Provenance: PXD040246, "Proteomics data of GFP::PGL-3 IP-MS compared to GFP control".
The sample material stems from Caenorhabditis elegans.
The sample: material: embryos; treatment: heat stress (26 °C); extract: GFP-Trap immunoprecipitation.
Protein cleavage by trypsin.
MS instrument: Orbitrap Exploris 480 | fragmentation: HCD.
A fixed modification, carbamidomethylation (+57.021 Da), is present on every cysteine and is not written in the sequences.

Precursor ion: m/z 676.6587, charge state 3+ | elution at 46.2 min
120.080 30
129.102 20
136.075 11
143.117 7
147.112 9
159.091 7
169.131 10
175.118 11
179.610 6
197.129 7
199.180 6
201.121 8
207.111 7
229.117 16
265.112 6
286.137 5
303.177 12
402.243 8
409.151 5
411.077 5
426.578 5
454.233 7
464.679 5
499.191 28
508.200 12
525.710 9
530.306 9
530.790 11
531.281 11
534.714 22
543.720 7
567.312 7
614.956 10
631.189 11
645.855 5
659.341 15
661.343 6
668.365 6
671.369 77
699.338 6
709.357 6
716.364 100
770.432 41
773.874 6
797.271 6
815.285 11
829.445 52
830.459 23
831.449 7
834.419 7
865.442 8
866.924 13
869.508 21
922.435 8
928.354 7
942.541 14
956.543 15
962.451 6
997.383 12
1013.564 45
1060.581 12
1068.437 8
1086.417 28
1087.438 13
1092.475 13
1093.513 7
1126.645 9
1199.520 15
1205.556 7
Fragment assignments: 175.118 y(1), 201.121 int SL, 303.177 y(3), 402.243 y(4), 464.679 b(8)²⁺, 499.191 b(9)-H2O²⁺, 508.200 b(9)²⁺, 530.306 y(5), 534.714 b(10)-H2O²⁺, 543.720 b(10)²⁺, 631.189 b(5), 659.341 y(6), 699.338 y(7)-NH3, 716.364 y(7), 797.271 b(7)-H2O, 815.285 b(7), 829.445 y(8), 928.354 b(8), 942.541 y(9), 997.383 b(9)-H2O, 1013.564 y(10), 1068.437 b(10)-H2O, 1086.417 b(10), 1199.520 b(11)
Match: M(ox)DHCAPSLSALIGEQVGAR, probability 0.99
Mods: oxidation on M1
Intensity explained: 46%
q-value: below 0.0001
From protein: Nucleolar protein 56 (nol-56, Q21276)
Residues: 295-313
Organism: Caenorhabditis elegans
Neutral mass: 2026.954 Da
Residues whose order the peaks leave open: M1-A5, P6-S7, G17-A18